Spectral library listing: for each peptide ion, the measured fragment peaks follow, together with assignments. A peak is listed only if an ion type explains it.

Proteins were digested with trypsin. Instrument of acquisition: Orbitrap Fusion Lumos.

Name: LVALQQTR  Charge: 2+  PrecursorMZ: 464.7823
-----
101.071 142 = Imm-Q
157.133 334 = int AL-CO
171.113 111 = int VA
175.119 440 = y1
185.129 181 = int AL
185.165 3596 = a2
213.160 1678 = b2
242.150 101 = int LQ
257.125 130 = int QQ
259.141 128 = y2-NH3
276.167 190 = y2
284.197 532 = b3
313.188 151 = int ALQ
387.200 222 = y3-NH3
404.226 505 = y3
514.275 245 = y4-H2O
515.259 345 = y4-NH3
532.284 2083 = y4
628.343 117 = y5-NH3
645.367 2272 = y5
699.380 366 = y6-NH3
716.405 10000 = y6
815.472 1206 = y7
-----
Estimated confidence: very high, 99%

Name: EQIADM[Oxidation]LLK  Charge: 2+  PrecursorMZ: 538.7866
-----
129.102 3621 = y1-H2O
130.086 1838 = y1-NH3
147.112 3533 = y1
240.097 6416 = b2-H2O
258.108 3105 = b2
260.196 1627 = y2
334.106 1335 = int ADM[Oxidation]
353.182 1019 = b3-H2O
376.155 910 = int DM[Oxidation]L
447.191 2206 = int IADM[Oxidation]
520.314 1170 = y4
571.345 2238 = y5-CH4SO
635.343 3501 = y5
642.381 7168 = y6-CH4SO
706.378 10000 = y6
755.460 5762 = y7-CH4SO
819.466 4316 = y7
-----
Estimated confidence: very high, 99%

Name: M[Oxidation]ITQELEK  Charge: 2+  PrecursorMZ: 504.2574
-----
102.055 636 = Imm-E
129.102 3687 = y1-H2O
130.086 1637 = y1-NH3
147.113 4302 = y1
197.129 700 = b2-CH4SO
233.132 4209 = a2
258.146 1193 = y2-H2O
261.127 669 = b2
276.157 818 = y2
359.159 1113 = int TQE
389.241 1147 = y3
500.273 639 = y4-H2O
518.286 1122 = y4
629.321 1151 = y5-NH3
646.344 1794 = y5
729.373 893 = y6-H2O
747.390 10000 = y6
860.469 1124 = y7
-----
Estimated confidence: very high, 99%

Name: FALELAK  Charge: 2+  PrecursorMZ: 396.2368
-----
120.081 10000 = Imm-F
129.102 782 = y1-H2O
130.086 428 = y1-NH3
147.113 1069 = y1
157.134 555 = int AL-CO
185.129 1227 = int AL
191.118 2529 = a2
200.140 351 = y2-H2O
215.139 1396 = int LE-CO
218.150 1843 = y2
219.113 843 = b2
225.124 232 = int LE-H2O
243.134 2240 = int LE
296.161 106 = int ALE-H2O
314.172 2028 = int ALE
331.235 1708 = y3
356.220 1025 = int LEL
427.256 578 = int ALEL
442.267 577 = y4-H2O
460.277 1205 = y4
573.362 2109 = y5
644.399 2064 = y6
-----
Estimated confidence: very high, 99%

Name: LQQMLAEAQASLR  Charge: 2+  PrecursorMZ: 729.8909
-----
175.119 1342 = y1
185.128 235 = int LA
201.087 255 = int AE
225.123 1105 = b2-NH3
232.112 436 = int QM-CO
242.150 3423 = b2
257.124 901 = int QQ
260.106 598 = int QM
288.203 255 = y2
353.182 503 = b3-NH3
370.209 2583 = b3
373.191 654 = int QML
375.235 595 = y3
388.165 289 = int QQM
400.182 224 = int AEAQ
446.272 1002 = y4
484.223 568 = b4-NH3
501.251 481 = b4
557.306 324 = y5-NH3
574.331 1117 = y5
645.370 4106 = y6
756.396 589 = y7-H2O
774.412 4773 = y7
827.434 271 = y8-H2O
828.418 315 = y8-NH3
845.446 10000 = y8
958.532 8394 = y9
1089.572 7705 = y10
1199.618 2423 = y11-H2O
1200.604 2125 = y11-NH3
1217.639 9629 = y11
1327.679 891 = y12-H2O
1328.671 914 = y12-NH3
-----
Estimated confidence: very high, 99%